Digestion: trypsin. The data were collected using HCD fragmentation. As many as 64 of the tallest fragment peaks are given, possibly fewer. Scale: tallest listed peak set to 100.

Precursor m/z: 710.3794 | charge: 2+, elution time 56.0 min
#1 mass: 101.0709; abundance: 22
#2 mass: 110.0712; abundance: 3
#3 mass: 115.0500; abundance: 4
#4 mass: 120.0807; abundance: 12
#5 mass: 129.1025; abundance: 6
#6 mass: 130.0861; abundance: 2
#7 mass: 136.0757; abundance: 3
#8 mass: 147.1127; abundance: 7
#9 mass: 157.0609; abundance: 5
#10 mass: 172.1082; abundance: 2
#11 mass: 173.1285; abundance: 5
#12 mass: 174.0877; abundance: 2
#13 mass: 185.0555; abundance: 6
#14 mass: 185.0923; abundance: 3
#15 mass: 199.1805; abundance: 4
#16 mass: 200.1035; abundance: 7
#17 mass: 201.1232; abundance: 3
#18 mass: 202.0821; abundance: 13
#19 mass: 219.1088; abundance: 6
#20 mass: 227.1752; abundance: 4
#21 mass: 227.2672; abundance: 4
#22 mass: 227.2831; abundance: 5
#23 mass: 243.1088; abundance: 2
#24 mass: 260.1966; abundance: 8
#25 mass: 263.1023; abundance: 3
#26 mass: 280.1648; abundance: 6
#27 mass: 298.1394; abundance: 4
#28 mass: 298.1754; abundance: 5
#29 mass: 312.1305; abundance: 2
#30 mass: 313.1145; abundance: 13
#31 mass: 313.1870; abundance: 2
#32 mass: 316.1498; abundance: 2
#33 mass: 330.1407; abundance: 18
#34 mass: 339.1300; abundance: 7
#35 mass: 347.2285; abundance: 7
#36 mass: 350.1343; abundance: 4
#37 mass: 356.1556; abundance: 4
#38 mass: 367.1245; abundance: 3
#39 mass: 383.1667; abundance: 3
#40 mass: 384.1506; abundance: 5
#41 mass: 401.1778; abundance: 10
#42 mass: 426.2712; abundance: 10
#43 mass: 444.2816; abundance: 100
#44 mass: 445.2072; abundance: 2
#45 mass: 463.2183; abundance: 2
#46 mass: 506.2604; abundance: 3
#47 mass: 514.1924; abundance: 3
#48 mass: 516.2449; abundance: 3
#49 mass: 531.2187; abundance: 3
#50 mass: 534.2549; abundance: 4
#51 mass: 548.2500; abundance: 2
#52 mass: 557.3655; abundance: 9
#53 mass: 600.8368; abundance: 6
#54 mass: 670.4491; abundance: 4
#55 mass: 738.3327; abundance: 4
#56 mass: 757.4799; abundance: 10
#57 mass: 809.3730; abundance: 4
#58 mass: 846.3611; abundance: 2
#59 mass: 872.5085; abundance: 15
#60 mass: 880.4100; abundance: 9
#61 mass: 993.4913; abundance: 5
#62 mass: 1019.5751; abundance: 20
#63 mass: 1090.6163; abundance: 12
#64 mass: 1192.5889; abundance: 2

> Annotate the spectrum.
147.1127 = y1 +K, 260.1966 = y2 +L, 347.2285 = y3 +S, 444.2816 = y4 +P, 557.3655 = y5 +I, 670.4491 = y6 +L, 757.4799 = y7 +S, 872.5085 = y8 +D, 1019.5751 = y9 +F, 1090.6163 = y10 +A, 202.0821 = b2 +SN, 330.1407 = b3 +Q, 401.1778 = b4 +A, 548.2500 = b5 +F, 129.1025 = y1-18, 130.0861 = y1-17, 426.2712 = y4-18, 600.8368 = y11-18^2+, 185.0555 = b2-17, 312.1305 = b3-18, 313.1145 = b3-17, 383.1667 = b4-18, 384.1506 = b4-17, 531.2187 = b5-17, 846.3611 = b8-17, 174.0877 = a2, 172.1082 = internal QA-28, 173.1285 = internal SL-28, 185.0923 = internal PS, 199.1805 = internal LI-28, 200.1035 = internal QA, 201.1232 = internal SL, 227.1752 = internal LI, 243.1088 = internal NQ, 263.1023 = internal FD, 280.1648 = internal IPS-18, 298.1394 = internal DSL-18, 298.1754 = internal IPS, 316.1498 = internal DSL, 350.1343 = internal FDS, 463.2183 = internal FDSL, 101.0709 = imm(Q), 120.0807 = imm(F)

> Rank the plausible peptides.
1) SNQAFDSLIPSLK 99%

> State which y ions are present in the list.
y1, y2, y3, y4, y5, y6, y7, y8, y9 and y10.

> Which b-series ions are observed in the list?
b2, b3, b4 and b5.

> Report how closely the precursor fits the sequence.
The theoretical value, m/z 710.3775, yields a relative error of +2.6 ppm.